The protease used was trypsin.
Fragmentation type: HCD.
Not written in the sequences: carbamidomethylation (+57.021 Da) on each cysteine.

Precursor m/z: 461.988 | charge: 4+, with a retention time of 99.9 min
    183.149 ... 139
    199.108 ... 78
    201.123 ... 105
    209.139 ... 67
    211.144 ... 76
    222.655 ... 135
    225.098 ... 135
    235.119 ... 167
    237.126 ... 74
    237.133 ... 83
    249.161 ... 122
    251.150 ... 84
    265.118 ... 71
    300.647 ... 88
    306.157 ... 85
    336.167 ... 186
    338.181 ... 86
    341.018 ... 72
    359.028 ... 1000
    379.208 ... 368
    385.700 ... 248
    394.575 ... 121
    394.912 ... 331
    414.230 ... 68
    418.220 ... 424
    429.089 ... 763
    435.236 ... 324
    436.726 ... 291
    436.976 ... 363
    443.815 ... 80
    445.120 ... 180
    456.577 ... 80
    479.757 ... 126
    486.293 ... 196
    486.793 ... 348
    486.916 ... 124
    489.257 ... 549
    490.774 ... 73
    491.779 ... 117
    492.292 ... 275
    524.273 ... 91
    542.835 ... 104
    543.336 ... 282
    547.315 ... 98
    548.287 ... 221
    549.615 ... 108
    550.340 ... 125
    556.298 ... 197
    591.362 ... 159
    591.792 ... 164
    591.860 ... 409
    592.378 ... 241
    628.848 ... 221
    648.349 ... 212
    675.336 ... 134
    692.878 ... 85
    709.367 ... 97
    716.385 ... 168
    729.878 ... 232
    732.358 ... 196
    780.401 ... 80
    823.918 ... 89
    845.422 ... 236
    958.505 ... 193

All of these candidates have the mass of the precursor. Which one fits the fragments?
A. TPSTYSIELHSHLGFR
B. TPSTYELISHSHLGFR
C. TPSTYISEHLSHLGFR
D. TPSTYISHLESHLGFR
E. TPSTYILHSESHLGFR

D, TPSTYISHLESHLGFR. Matched b and y ions by option: 11 for A, 10 for B, 11 for C, 14 for D and 11 for E.

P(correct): 99%
Peaks accounted for:
ion	m/z
b2	199.11
int(ISH)	338.18
y3	379.21
y15++++	436.73
y15++++ isotope	436.98
y8++	479.76
y12+++	486.92
y4	492.29
y9++	548.29
y14+++	549.62
y11++	648.35
y6	716.39
y12++	729.88
b7-H2O	732.36
y13++	780.40
y14++	823.92
y7	845.42
y8	958.51